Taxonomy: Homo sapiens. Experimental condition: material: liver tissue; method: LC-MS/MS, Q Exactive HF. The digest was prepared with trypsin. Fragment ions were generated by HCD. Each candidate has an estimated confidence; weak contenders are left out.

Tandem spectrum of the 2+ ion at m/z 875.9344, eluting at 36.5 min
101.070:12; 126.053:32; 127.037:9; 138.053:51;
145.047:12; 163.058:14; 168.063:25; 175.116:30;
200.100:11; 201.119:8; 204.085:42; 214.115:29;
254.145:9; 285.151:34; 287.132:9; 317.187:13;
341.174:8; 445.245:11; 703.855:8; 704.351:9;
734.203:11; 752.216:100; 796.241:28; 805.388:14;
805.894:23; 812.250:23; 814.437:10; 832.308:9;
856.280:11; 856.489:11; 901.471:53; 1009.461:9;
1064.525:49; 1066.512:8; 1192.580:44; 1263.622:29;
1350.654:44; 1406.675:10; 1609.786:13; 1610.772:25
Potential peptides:
- LSAQ[Deamidated]SAQYSQQLQAAR 70%
- LSAQSAQYSQQLQAAR with an M+1 precursor 15%
Protein: F-BAR and double SH3 domains protein 1 (FCHSD1, Q86WN1)
Position in protein: 193-208
Matched peaks for the leading candidate:
101.070:12 (immonium Q); 126.053:32 (?); 127.037:9 (?); 138.053:51 (?);
145.047:12 (?); 163.058:14 (?); 168.063:25 (?); 175.116:30 (y1);
200.100:11 (?); 201.119:8 (b2); 204.085:42 (?); 214.115:29 (?);
254.145:9 (b3-H2O); 285.151:34 (?); 287.132:9 (internal SAQ); 317.187:13 (y3);
341.174:8 (?); 445.245:11 (y4); 703.855:8 (?); 704.351:9 (?);
734.203:11 (?); 752.216:100 (?); 796.241:28 (?); 805.388:14 (?);
805.894:23 (?); 812.250:23 (?); 814.437:10 (y7); 832.308:9 (?);
856.280:11 (?); 856.489:11 (?); 901.471:53 (y8); 1009.461:9 (?);
1064.525:49 (y9); 1066.512:8 (?); 1192.580:44 (y10); 1263.622:29 (y11);
1350.654:44 (y12); 1406.675:10 (?); 1609.786:13 (?); 1610.772:25 (?)